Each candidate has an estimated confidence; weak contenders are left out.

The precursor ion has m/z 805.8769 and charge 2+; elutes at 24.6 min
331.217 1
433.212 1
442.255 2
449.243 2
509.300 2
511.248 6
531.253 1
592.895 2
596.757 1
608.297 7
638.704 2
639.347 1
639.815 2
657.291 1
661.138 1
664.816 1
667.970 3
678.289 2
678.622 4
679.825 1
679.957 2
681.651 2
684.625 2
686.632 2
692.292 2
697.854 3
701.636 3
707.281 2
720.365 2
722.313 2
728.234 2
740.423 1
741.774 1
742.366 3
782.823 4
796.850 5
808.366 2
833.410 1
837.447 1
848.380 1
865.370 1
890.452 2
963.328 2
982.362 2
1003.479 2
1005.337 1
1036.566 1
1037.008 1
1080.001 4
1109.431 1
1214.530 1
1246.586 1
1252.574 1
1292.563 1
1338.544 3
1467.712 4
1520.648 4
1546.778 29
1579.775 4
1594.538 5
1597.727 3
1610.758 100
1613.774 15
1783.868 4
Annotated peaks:
511.248  y5
608.297  y6
833.410  y8
890.452  y9
1003.479  b9
1610.758  precursor
Best match: KM[Oxidation]NM[Oxidation]LAGPQPYGGSK (very likely, 90%)
Molecular formula: C68H111N19O22S2
Calculated monoisotopic mass: 1609.7592 Da
Cleavages seen: 4 of 14
Source protein: 182 kDa tankyrase-1-binding protein (TNKS1BP1, Q9C0C2)
Location: 80-94

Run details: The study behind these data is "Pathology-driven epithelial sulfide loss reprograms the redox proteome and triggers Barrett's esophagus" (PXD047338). Sample species: Homo sapiens. Experimental condition: material: esophageal biopsy. The peptides result from digestion with trypsin. Mass spectrometer: timsTOF Pro 2.